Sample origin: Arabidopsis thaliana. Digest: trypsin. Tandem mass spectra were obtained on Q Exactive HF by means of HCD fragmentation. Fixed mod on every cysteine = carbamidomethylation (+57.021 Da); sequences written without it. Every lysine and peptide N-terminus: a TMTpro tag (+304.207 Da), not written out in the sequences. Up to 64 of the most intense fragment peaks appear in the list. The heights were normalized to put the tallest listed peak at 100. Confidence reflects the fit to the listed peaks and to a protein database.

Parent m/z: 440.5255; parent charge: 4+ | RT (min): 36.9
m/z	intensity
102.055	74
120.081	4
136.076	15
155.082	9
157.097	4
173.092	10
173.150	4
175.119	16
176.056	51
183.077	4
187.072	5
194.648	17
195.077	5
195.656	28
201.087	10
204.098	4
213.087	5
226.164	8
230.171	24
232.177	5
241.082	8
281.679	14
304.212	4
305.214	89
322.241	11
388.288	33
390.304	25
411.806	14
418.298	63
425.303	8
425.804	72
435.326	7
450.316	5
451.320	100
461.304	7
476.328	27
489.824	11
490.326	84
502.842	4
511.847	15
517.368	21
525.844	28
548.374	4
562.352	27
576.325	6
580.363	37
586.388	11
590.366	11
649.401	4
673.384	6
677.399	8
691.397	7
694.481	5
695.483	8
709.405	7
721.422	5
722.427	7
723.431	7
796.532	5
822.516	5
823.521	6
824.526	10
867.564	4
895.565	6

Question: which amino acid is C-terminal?
The residue is lysine (K).

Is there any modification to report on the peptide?
Negative.

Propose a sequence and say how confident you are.
- IKEAEEK (fairly high, 95%)

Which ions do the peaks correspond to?
451.320 -> y1, 305.214 -> whole tag, 490.326 -> b3++, 102.055 -> E immonium, 425.804 -> b2++, 418.298 -> b1, 580.363 -> y2, 525.844 -> b4++, 562.352 -> y2-H2O, 390.304 -> a1, 281.679 -> y2-H2O++, 590.366 -> b5++, 201.087 -> int(EA), 173.092 -> int(EA-CO), 226.164 -> y1++, 691.397 -> y3-H2O, 709.405 -> y3, 183.077 -> int(EA-H2O)

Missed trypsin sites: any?
1, C-terminal to K2.

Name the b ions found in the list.
b1, b2, b3, b4 and b5.

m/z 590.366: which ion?
Peak at m/z 590.366, assigned b5++: the first 5 residues (IKEAE), charge 2+.

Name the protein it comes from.
20 kDa chaperonin, chloroplastic (CPN20, O65282), residues 73 to 79.